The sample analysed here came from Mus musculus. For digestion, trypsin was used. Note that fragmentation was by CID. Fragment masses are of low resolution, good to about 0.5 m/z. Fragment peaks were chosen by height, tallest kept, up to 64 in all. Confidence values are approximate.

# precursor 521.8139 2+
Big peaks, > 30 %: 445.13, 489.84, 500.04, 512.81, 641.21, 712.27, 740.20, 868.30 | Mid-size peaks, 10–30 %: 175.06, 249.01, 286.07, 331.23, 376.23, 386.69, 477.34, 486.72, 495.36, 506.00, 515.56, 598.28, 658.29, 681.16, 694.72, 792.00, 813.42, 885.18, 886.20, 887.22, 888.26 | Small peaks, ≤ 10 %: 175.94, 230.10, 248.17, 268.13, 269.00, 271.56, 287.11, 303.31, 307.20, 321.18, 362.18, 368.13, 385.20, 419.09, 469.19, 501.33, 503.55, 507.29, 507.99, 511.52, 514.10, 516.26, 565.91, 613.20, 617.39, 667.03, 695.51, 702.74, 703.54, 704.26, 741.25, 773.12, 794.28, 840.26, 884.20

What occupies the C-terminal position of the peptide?
Arginine, i.e. R.

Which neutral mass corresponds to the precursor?
1041.613 Da, where the mass equals 2 times (m/z − 1.00728).

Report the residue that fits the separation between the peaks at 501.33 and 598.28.
That is a gap of 96.95, so it matches proline (P) (residue mass 97.05).

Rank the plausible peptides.
[TMT6plex]-TNPVVQR [very strong, 99%]

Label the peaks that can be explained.
175.06 [y1+], 286.07 [y2-NH3+], 303.31 [y2+ or a1+], 331.23 [b1+], 385.20 [y3-NH3+], 445.13 [b2+], 501.33 [y4+], 512.81 [prec-H2O++], 514.10 [a3+], 598.28 [y5+], 641.21 [b4+], 712.27 [y6+], 740.20 [b5+], 741.25 [b5+ M+1], 868.30 [b6+]

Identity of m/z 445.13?
At m/z 445.13: b2+, corresponding to the first 2 residues (TN), charge 1+.

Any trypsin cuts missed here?
No.

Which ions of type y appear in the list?
y1, y4, y5 and y6.

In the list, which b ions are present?
b1, b2, b4, b5 and b6.